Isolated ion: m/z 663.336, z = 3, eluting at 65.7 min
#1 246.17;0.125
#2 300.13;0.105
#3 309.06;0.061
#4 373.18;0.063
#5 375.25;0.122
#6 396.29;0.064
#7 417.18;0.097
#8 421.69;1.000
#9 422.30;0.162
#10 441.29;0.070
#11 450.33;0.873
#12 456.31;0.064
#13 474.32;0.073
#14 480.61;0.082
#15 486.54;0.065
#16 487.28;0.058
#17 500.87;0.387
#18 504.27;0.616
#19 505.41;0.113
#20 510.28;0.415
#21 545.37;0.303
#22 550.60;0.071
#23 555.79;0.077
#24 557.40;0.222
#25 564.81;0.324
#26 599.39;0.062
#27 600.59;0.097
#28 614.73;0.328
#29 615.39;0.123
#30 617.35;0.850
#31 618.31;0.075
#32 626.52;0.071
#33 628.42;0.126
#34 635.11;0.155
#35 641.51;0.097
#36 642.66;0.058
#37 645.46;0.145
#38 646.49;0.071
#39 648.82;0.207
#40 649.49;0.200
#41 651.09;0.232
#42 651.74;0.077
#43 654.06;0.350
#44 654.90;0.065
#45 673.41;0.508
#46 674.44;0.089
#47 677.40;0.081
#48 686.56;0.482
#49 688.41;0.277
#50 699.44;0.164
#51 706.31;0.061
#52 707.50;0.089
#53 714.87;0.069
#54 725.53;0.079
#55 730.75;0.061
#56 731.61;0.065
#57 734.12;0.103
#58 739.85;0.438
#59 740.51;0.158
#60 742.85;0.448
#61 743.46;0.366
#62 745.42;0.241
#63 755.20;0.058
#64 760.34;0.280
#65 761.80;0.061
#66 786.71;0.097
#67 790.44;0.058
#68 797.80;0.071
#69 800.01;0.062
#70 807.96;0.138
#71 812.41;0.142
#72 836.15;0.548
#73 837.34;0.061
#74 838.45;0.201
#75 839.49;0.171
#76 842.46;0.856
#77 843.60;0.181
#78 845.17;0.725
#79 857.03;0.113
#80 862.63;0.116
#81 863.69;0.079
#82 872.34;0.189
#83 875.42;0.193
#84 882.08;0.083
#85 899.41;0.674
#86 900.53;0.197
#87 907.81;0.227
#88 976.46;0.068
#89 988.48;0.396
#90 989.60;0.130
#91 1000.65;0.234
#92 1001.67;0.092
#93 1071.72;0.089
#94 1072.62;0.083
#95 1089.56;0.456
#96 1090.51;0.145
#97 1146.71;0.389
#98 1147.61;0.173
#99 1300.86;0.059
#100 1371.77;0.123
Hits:
- LGEPLYSDITGPGALEEAR | 0.99
Intensity explained: 71%
Bonds covered: 15 of 18
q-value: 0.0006
Protein: Condensation domain-containing protein (SAMN02745229_02180, A0A1M5ZDZ8)
Protein positions: 202-220
Protein's organism: Butyrivibrio fibrisolvens
Order not shown by the fragments: L1-E3, P4-L5
Fragment assignments:
246.17 → y2
300.13 → b3
373.18 → y7^2+
375.25 → y3
421.69 → y8^2+
441.29 → y9-H2O^2+
450.33 → y9^2+
487.28 → y4-NH3
500.87 → y10^2+
504.27 → y4
505.41 → y4 isotope
510.28 → b5
545.37 → b10^2+
557.40 → y11^2+
564.81 → b11-H2O^2+
599.39 → y5-H2O
614.73 → y12^2+
617.35 → y5
618.31 → y5 isotope
649.49 → y13-H2O^2+
651.09 → b13^2+
673.41 → b6
674.44 → b6 isotope
677.40 → b14-H2O^2+
686.56 → b14^2+
688.41 → y6
734.12 → b15-H2O^2+
739.85 → y14^2+
742.85 → b15^2+
745.42 → y7
760.34 → b7
842.46 → y8
843.60 → y8 isotope
845.17 → y16^2+
875.42 → b8
899.41 → y9
900.53 → y9 isotope
907.81 → b18^2+
988.48 → b9
989.60 → b9 isotope
1000.65 → y10
1001.67 → y10 isotope
1089.56 → b10
1090.51 → b10 isotope
1146.71 → b11
1147.61 → b11 isotope
1371.77 → b14

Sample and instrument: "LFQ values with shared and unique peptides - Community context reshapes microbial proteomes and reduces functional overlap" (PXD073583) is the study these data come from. Sample details: medium: YCFA medium. The protease here was trypsin. The technique used to fragment the peptides was CID. MS2 resolution: low (0.5 m/z tolerance).